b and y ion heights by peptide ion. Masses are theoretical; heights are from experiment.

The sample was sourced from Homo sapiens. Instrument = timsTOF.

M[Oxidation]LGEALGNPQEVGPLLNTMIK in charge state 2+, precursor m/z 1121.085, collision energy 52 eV
447.191  999 "b4"; 688.333  837 "b7"; 802.376  369 "b8"; 929.549  549 "y8"; 986.570  342 "y9"; 1085.639  639 "y10"; 1439.793  351 "y13"

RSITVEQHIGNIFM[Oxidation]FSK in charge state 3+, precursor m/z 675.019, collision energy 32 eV
451.726  726 "y7(2+)"; 476.254  999 "b8(2+)"; 536.778  926 "y9(2+)"; 561.307  836 "b10(2+)"; 902.444  581 "y7"; 959.466  490 "y8"; 1072.550  354 "y9"; 1121.606  82 "b10"

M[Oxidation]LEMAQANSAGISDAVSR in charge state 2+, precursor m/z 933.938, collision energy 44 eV
261.127  680 "b2"; 390.169  457 "b3"; 432.257  744 "y4"; 592.247  957 "b5"; 634.315  648 "y6"; 720.305  298 "b6"; 747.400  659 "y7"; 804.421  670 "y8";
875.458  999 "y9"; 905.386  372 "b8"; 962.490  521 "y10"; 1477.706  202 "y15"

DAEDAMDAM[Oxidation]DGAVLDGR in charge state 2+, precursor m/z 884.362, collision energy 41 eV
232.140  559 "y2"; 316.114  999 "b3"; 347.167  804 "y3"; 431.141  745 "b4"; 460.251  957 "y4"; 502.178  804 "b5"; 559.320  711 "y5"; 630.357  390 "y6";
633.218  703 "b6"; 687.378  559 "y7"; 748.245  491 "b7"; 802.405  567 "y8"; 819.283  804 "b8"; 949.441  195 "y9"; 1020.478  533 "y10"; 1135.505  372 "y11";
1138.366  390 "b11"; 1209.403  305 "b12"; 1266.545  449 "y12"; 1308.472  339 "b13"; 1337.582  525 "y13"; 1452.609  339 "y14"

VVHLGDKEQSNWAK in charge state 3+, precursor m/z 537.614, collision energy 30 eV
336.203  999 "b3"; 404.229  315 "y3"; 495.754  530 "y8(2+)"; 506.309  248 "b5"; 518.272  215 "y4"; 553.267  480 "y9(2+)"; 581.778  673 "y10(2+)"; 604.307  337 "b11(2+)";
605.304  541 "y5"; 621.336  364 "b6"; 638.320  430 "y11(2+)"; 697.347  386 "b12(2+)"; 706.849  701 "y12(2+)"; 732.865  552 "b13(2+)"; 733.363  409 "y6"; 756.384  397 "y13(2+)";
862.405  309 "y7"; 990.500  292 "y8"; 1162.549  386 "y10"

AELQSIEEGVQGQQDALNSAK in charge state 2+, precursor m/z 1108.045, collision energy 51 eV
314.171  467 "b3"; 442.230  371 "b4"; 529.262  999 "b5"; 532.309  281 "y5"; 603.346  341 "y6"; 642.346  281 "b6"; 718.373  532 "y7"; 771.388  221 "b7";
846.432  233 "y8"; 900.431  161 "b8"; 957.452  437 "b9"; 1031.512  126 "y10"; 1056.521  323 "b10"; 1159.570  311 "y11"; 1241.601  257 "b12"; 1258.639  126 "y12";
1315.660  293 "y13"; 1444.703  251 "y14"; 1573.745  275 "y15"; 1686.829  550 "y16"

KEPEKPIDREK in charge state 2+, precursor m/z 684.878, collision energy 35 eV
612.335  999 "b5"; 757.420  752 "y6"; 885.515  660 "y7"; 937.499  559 "b8"; 1014.558  266 "y8"; 1111.611  513 "y9"; 1240.653  486 "y10"

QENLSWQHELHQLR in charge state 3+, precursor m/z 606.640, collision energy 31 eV
416.262  507 "y3"; 466.757  611 "y7(2+)"; 530.786  674 "y8(2+)"; 553.320  999 "y4"; 623.826  833 "y9(2+)"; 666.405  333 "y5"; 667.342  817 "y10(2+)"; 723.884  666 "y11(2+)";
758.347  516 "b6"; 780.905  943 "y12(2+)"; 795.447  436 "y6"; 845.426  349 "y13(2+)"; 932.506  262 "y7"; 1060.565  365 "y8"

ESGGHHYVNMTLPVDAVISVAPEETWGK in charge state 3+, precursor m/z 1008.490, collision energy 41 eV
819.372  584 "b15(2+)"; 846.399  461 "y7"; 849.441  622 "y16(2+)"; 854.891  999 "b16(2+)"; 904.425  507 "b17(2+)"; 917.436  361 "y8"; 960.967  853 "b18(2+)"; 1004.483  507 "b19(2+)";
1016.505  400 "y9"; 1054.017  407 "b20(2+)"; 1089.536  269 "b21(2+)"; 1103.537  300 "y10"; 1216.621  638 "y11"; 1326.590  200 "b12"

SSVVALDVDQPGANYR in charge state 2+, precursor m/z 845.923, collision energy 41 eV
338.182  999 "y2"; 373.208  972 "b4"; 444.245  918 "b5"; 557.329  513 "b6"; 580.284  932 "y5"; 677.337  351 "y6"; 805.395  851 "y7"; 920.422  526 "y8";
1134.517  823 "y10"; 1247.601  297 "y11"; 1318.639  283 "y12"

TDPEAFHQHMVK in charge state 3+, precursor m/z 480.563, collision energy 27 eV
377.222  723 "y3"; 563.777  761 "y9(2+)"; 612.303  999 "y10(2+)"; 642.339  542 "y5"; 779.398  495 "y6"; 926.466  552 "y7"

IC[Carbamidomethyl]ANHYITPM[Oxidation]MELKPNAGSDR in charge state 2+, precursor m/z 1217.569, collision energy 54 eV
716.332  850 "y7"; 759.324  606 "b6"; 844.427  521 "y8"; 872.408  999 "b7"; 973.456  340 "b8"; 1217.544  606 "b10"; 1217.594  276 "y11"

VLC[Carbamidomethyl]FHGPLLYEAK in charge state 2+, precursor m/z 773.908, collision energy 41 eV
218.150  562 "y2"; 347.193  375 "y3"; 373.190  512 "b3"; 510.256  387 "y4"; 520.259  144 "b4"; 623.340  319 "y5"; 657.318  524 "b5"; 714.339  331 "b6";
811.392  724 "b7"; 833.477  381 "y7"; 890.498  999 "y8"; 924.476  250 "b8"; 1027.557  287 "y9"; 1037.560  175 "b9"; 1174.625  219 "y10"; 1200.623  187 "b10";
1329.666  81 "b11"; 1400.703  350 "b12"